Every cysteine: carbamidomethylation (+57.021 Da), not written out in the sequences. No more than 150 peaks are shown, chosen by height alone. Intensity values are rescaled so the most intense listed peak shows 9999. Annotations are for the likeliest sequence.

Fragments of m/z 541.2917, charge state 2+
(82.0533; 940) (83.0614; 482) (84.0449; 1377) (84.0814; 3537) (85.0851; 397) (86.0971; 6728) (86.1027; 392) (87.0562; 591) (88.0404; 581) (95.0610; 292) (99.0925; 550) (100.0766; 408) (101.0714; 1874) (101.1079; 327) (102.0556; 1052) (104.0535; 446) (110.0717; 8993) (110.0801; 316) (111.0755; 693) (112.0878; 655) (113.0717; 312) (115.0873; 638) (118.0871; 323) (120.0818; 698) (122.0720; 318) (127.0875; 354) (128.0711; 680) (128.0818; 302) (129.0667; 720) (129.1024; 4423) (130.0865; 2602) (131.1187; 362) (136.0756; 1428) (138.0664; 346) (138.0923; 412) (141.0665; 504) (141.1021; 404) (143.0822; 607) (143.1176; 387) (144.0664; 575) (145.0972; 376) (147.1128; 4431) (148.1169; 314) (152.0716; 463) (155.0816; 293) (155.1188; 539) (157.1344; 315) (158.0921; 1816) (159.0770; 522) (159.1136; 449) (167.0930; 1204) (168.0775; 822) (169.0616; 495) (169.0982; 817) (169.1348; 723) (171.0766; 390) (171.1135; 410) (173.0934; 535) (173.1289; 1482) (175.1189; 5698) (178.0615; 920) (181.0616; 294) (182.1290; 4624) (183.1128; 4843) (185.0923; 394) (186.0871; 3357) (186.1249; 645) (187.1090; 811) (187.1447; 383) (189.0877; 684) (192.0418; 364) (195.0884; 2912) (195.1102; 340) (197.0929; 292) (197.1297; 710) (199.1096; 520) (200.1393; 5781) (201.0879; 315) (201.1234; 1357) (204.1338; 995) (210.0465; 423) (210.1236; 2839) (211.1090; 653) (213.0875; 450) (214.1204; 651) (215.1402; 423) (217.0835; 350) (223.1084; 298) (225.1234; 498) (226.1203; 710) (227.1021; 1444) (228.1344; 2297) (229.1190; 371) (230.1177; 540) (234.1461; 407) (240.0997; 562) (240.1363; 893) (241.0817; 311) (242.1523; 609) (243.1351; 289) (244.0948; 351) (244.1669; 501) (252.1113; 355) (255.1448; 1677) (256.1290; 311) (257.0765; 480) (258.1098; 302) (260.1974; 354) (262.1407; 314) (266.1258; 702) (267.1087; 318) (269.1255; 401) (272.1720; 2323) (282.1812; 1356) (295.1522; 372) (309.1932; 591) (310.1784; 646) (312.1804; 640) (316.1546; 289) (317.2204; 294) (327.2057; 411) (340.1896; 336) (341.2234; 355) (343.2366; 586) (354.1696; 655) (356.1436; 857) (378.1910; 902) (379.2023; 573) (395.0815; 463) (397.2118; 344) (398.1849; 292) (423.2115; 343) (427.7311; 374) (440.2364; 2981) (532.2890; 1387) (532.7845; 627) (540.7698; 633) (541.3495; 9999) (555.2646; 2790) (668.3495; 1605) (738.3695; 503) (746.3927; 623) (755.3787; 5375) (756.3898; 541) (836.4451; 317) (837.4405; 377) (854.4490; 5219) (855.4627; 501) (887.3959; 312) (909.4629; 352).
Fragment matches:
  84.0449 Imm-Q-NH3
  86.0971 Imm-L/I
  88.0404 Imm-D
  101.0714 a1
  110.0717 Imm-H
  111.0755 Imm-H iso1
  112.0878 Imm-R-NH3
  158.0921 y1-NH3
  159.1136 int VS-CO
  169.0982 int VS-H2O
  173.1289 int SI-CO
  175.1189 y1
  183.1128 int SI-H2O
  187.1090 int VS
  200.1393 a2
  201.1234 int SI
  210.1236 b2-H2O
  211.1090 b2-NH3
  228.1344 b2
  229.1190 int ID
  244.0948 int DQ
  266.1258 int QH
  295.1522 y2-NH3
  309.1932 b3-H2O
  310.1784 b3-NH3
  312.1804 y2
  327.2057 b3
  378.1910 y6²⁺
  397.2118 b4-NH3
  423.2115 y3-NH3
  427.7311 y7²⁺
  440.2364 y3
  532.2890 precursor-H2O²⁺
  555.2646 y4
  668.3495 y5
  755.3787 y6
  836.4451 y7-H2O
  854.4490 y7
Suggested sequence: QVVSIDQHR
Estimated probability: 0.99
Modified residues: none
Share of listed intensity explained: 45%
Cleavages seen: 7 of 8
Protein: CABIT domain-containing protein (lin-24, Q17410)
Measured neutral mass: 1080.569 Da
Residues whose order the peaks leave open: Q1-V2

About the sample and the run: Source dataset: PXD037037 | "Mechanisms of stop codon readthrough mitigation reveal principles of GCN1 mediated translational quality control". Organisms in this study: Caenorhabditis elegans and Homo sapiens. Proteolysis: trypsin. Which instrument and fragmentation? Q Exactive HF and HCD.